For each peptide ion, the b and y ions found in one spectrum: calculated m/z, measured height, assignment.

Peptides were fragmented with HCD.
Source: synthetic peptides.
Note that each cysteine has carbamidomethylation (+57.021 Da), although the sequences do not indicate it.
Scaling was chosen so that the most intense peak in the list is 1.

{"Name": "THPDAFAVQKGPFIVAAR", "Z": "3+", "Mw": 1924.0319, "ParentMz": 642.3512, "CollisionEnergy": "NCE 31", "peak_list": {"239.1139": [1.00, "b2"], "843.9699": [0.80, "y16++"], "830.4883": [0.71, "y8"], "958.5833": [0.27, "y9"], "773.4669": [0.24, "y7"], "1086.6418": [0.23, "y10"], "740.3362": [0.13, "b7"], "1185.7102": [0.11, "y11"], "416.2616": [0.09, "y4"], "737.9301": [0.09, "y14++"], "839.4046": [0.09, "b8"], "175.1190": [0.07, "y1"], "1256.7473": [0.07, "y12"], "479.7953": [0.06, "y9++"], "676.4141": [0.06, "y6"], "317.1932": [0.05, "y3"], "529.3456": [0.05, "y5"], "628.8773": [0.05, "y12++"], "702.4115": [0.05, "y13++"], "387.2371": [0.04, "y7++"], "669.2991": [0.04, "b6"], "795.4435": [0.04, "y15++"], "967.4632": [0.04, "b9"], "522.2307": [0.02, "b5"], "593.3588": [0.02, "y11++"], "246.1561": [0.01, "y2"], "543.8246": [0.01, "y10++"]}}

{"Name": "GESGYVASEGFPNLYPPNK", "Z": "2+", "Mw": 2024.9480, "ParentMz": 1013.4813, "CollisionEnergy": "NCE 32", "peak_list": {"455.2613": [1.00, "y4"], "942.5043": [0.13, "y8"], "358.2085": [0.11, "y3"], "618.3246": [0.08, "y5"], "1146.5942": [0.06, "y10"], "1362.6688": [0.06, "y12"], "1433.7059": [0.06, "y13"], "261.1557": [0.04, "y2"], "494.1881": [0.04, "b5"], "187.0713": [0.03, "b2"], "274.1034": [0.03, "b3"], "593.2566": [0.03, "b6"], "664.2937": [0.01, "b7"], "1532.7744": [0.01, "y14"]}}

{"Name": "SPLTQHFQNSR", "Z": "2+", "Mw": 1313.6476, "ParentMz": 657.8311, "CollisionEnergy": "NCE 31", "peak_list": {"788.3798": [1.00, "y6"], "1017.4861": [0.94, "y8"], "651.3209": [0.74, "y5"], "614.3151": [0.62, "y10++"], "509.2467": [0.61, "y8++"], "916.4384": [0.58, "y7"], "298.1761": [0.46, "b3"], "175.1190": [0.44, "y1"], "185.0921": [0.27, "b2"], "504.2525": [0.22, "y4"], "1130.5702": [0.21, "y9"], "565.7887": [0.14, "y9++"]}}